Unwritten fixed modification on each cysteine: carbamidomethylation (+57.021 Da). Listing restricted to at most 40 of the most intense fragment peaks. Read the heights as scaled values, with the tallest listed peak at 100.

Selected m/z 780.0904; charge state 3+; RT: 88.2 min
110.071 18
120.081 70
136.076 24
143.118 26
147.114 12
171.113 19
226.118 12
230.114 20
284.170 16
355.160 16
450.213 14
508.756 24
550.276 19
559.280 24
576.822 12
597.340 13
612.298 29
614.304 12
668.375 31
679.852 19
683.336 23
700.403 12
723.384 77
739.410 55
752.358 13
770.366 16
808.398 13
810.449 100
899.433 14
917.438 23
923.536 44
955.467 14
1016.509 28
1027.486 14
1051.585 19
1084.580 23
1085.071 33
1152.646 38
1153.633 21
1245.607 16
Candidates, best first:
1. VAPGAESAVASFVTQLAAAEALHK (high, 90%)
Monoisotopic mass: 2337.2329 Da | Bonds covered: 12 of 23 | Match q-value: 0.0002 | Organism: Mus musculus | Neutral mass: 2337.249 Da | Peptide ends: one end was not made by the enzyme | Order taken from the database: V1-A2, P3-S7, V9-V13, E20-L22
Annotated peaks:
110.071 18 Imm-H
120.081 70 Imm-F
136.076 24 ?
143.118 26 a2
147.114 12 y1
171.113 19 b2
226.118 12 int. APG
230.114 20 int. TQ
284.170 16 y2
355.160 16 int. PGAE
450.213 14 ?
508.756 24 ?
550.276 19 ?
559.280 24 ?
576.822 12 y11^2+
597.340 13 y5
612.298 29 b7
614.304 12 ?
668.375 31 y6
679.852 19 ?
683.336 23 b8
700.403 12 ?
723.384 77 y22^3+
739.410 55 y7
752.358 13 ?
770.366 16 ?
808.398 13 ?
810.449 100 y8
899.433 14 ?
917.438 23 ?
923.536 44 y9
955.467 14 ?
1016.509 28 ?
1027.486 14 ?
1051.585 19 y10
1084.580 23 y22^2+
1085.071 33 ?
1152.646 38 y11
1153.633 21 ?
1245.607 16 ?

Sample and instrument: Source organism: Mus musculus. The sample: material: primary myoblasts; genotype: floxed control (Tnf flox); time: 2 days differentiation; extract: cytoplasmic protein fraction. Proteolysis was carried out with trypsin. The instrument was Orbitrap Exploris 480, and the fragmentation method was HCD.